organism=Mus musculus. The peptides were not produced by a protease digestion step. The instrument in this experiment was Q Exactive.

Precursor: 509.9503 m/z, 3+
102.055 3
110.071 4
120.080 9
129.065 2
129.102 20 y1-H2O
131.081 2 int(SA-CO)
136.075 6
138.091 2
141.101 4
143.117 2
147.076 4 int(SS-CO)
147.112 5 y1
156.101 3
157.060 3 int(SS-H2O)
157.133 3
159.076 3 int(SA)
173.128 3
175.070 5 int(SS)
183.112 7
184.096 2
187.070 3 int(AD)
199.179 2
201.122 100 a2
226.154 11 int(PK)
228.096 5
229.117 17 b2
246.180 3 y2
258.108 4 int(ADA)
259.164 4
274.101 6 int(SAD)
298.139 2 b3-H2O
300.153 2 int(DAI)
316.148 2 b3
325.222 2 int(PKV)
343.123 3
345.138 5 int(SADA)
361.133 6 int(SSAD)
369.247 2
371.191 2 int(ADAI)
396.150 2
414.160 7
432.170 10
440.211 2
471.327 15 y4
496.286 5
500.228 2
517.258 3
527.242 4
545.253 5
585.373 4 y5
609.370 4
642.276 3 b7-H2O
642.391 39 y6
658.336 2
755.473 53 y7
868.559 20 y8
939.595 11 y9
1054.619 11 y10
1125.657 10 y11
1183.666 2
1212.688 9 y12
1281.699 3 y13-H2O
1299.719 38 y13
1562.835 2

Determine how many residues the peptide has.
It has 15 residues.

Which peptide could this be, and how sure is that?
1. DLSSADAILGNPKVK (almost certain)

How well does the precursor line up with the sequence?
m/z (calc) = 509.9508; error = -0.9 ppm.

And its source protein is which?
Hemoglobin fetal subunit beta (P02081, Bos taurus), residues 46 to 60.

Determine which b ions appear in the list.
b2 and b3.

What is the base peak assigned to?
m/z 201.122 is assigned as a2, that is, the first 2 residues (DL), charge 1+, minus CO.